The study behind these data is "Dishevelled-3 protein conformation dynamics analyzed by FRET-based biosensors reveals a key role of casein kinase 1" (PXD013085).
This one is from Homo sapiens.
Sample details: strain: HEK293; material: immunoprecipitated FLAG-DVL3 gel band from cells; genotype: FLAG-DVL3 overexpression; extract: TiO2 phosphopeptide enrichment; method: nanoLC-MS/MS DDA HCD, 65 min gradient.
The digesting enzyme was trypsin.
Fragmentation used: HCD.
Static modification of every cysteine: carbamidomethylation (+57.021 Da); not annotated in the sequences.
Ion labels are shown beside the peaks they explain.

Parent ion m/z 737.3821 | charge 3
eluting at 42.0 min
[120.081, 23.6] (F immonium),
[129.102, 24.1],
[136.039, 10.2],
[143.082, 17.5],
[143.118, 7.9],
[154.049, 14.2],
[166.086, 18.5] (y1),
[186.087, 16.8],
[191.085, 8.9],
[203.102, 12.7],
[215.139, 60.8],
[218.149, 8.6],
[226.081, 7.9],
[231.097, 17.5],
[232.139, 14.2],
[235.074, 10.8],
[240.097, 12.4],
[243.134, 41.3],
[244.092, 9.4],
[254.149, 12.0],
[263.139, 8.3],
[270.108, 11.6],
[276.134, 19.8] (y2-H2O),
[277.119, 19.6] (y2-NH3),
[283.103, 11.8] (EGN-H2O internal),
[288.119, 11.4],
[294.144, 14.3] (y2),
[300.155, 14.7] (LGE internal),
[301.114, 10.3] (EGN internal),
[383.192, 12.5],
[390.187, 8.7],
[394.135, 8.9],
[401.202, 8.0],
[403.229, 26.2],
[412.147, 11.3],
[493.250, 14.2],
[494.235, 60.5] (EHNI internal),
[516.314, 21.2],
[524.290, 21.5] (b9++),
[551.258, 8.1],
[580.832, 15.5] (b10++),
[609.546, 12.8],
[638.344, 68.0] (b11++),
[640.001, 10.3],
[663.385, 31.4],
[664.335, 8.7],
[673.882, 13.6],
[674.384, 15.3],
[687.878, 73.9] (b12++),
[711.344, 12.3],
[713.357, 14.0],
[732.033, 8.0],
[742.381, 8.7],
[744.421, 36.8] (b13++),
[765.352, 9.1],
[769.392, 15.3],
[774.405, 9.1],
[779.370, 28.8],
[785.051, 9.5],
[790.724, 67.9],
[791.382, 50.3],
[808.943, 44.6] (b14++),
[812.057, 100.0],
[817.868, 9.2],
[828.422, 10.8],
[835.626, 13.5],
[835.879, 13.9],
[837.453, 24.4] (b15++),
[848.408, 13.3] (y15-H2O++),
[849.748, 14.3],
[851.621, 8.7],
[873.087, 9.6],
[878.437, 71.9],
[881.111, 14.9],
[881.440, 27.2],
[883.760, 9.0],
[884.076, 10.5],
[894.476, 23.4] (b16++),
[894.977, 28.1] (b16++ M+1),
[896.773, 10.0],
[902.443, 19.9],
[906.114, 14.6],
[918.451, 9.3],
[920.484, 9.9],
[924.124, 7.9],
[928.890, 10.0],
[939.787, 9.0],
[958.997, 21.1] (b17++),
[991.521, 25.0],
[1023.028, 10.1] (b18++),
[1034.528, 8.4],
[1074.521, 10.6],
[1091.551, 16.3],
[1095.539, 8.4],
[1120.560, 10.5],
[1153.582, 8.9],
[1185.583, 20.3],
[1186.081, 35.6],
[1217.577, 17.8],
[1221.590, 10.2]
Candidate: IQVRLGEHNIDVLEGNEQF
Est. probability: 99%
Other candidates: none
Monoisotopic mass: 2209.1127 Da; Precursor mass error: +5.3 ppm; Bonds covered: 10 of 18; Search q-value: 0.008; From protein: Trypsin (P00761); Residues: 54-72; Taxon: Sus scrofa; Observed mass: 2209.124 Da; Order taken from the database: I1-N9